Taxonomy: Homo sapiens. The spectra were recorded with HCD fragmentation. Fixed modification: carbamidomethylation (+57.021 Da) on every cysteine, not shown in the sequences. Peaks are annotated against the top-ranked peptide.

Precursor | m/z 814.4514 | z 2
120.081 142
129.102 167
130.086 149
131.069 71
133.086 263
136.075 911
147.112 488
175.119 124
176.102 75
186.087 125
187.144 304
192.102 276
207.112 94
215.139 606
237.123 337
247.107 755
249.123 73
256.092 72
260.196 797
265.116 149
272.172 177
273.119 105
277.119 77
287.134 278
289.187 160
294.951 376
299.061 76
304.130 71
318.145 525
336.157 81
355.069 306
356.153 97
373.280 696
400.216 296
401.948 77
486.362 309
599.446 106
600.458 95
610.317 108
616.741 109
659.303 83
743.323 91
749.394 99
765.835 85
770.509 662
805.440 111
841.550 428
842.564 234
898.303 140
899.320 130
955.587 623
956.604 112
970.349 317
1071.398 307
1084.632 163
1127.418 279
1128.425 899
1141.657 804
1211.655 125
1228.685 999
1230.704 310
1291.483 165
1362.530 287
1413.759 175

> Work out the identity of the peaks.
[(129.102, "y1-H2O"), (130.086, "y1-NH3"), (147.112, "y1"), (186.087, "GQ internal"), (187.144, "a2"), (215.139, "b2"), (260.196, "y2"), (273.119, "GQS internal"), (287.134, "TGQ internal"), (373.280, "y3"), (400.216, "b4"), (486.362, "y4"), (599.446, "y5"), (749.394, "y15-NH3^2"), (770.509, "y7"), (805.440, "parent-H2O^2"), (841.550, "y8"), (955.587, "y9"), (1084.632, "y10"), (1141.657, "y11"), (1211.655, "y12-NH3"), (1228.685, "y12"), (1413.759, "y14")]

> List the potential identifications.
LTGQSGQ[Deamidated]NAGNLIILK
Match confidence: 0.98

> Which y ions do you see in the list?
y1, y2, y3, y4, y5, y7, y8, y9, y10, y11, y12 and y14.

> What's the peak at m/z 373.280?
m/z 373.280 is assigned as y3, that is, the last 3 residues (ILK), charge 1+.

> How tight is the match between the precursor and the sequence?
Calc. m/z 814.4543, error -3.6 ppm.